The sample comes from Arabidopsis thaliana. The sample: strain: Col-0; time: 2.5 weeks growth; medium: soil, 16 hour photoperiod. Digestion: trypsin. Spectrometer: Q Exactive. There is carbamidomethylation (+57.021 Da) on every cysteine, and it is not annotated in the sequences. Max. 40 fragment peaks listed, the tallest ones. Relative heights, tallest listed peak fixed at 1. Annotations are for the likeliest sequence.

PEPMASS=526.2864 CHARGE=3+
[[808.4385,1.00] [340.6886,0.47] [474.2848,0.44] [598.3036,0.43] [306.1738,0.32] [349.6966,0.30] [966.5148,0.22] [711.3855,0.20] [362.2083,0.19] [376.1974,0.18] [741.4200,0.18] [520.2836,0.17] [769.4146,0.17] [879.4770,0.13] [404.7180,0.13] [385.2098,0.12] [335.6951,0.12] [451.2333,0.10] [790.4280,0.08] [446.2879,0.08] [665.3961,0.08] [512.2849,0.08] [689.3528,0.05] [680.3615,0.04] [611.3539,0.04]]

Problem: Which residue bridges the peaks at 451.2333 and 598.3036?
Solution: The step is 147.0703; phenylalanine (F) has residue mass 147.0684 and matches it.

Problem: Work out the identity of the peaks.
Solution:
mz,ion
451.2333,y3 +FER
598.3036,y4 +F
711.3855,y5 +I
808.4385,y6 +P
404.7180,y6++
879.4770,y7 +A
966.5148,y8 +S
474.2848,b4
611.3539,b5 +H
306.1738,b5++
349.6966,b6++ +S
769.4146,b7 +A
385.2098,b7++
790.4280,y6-H2O
680.3615,b6-H2O
340.6886,b6-H2O++
446.2879,a4
741.4200,a7
520.2836,parent-H2O+++

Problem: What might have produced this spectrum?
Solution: RVFAHSAPIFFER, 0.99

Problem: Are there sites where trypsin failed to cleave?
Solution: After R1; 1 in total.

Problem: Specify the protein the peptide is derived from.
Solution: Uncharacterized protein (DL4070W, F4JKZ9), residues 109 to 121; number of other genes with the same peptide: 3.